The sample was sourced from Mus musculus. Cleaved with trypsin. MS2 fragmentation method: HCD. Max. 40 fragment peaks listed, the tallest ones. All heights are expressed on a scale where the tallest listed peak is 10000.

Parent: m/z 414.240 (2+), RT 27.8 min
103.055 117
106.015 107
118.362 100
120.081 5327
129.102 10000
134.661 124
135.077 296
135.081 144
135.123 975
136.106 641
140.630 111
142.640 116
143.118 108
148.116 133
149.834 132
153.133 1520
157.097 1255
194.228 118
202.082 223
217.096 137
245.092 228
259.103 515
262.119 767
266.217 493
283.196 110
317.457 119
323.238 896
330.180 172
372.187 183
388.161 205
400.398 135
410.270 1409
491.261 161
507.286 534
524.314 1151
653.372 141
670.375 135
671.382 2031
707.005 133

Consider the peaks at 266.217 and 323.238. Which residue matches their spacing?
A gap of 57.021 fits glycine (G), residue mass 57.021.

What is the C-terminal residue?
K, that is, lysine.

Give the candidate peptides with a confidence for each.
#1 GVFNSGLK[Label:13C(6)]	very high, 99%

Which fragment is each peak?
m/z 153.13: y1
m/z 266.22: y2
m/z 323.24: y3
m/z 410.27: y4
m/z 524.31: y5
m/z 671.38: y6
m/z 157.10: b2
m/z 135.12: y1-H2O
m/z 136.11: y1-NH3
m/z 507.29: y5-NH3
m/z 653.37: y6-H2O
m/z 129.10: a2
m/z 202.08: internal-NS
m/z 259.10: internal-NSG
m/z 262.12: internal-FN
m/z 372.19: internal-NSGL
m/z 120.08: F immonium

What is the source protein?
Succinate--CoA ligase [GDP-forming] subunit beta, mitochondrial (Suclg2, Q9Z2I8), residues 95 to 102.

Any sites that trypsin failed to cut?
No.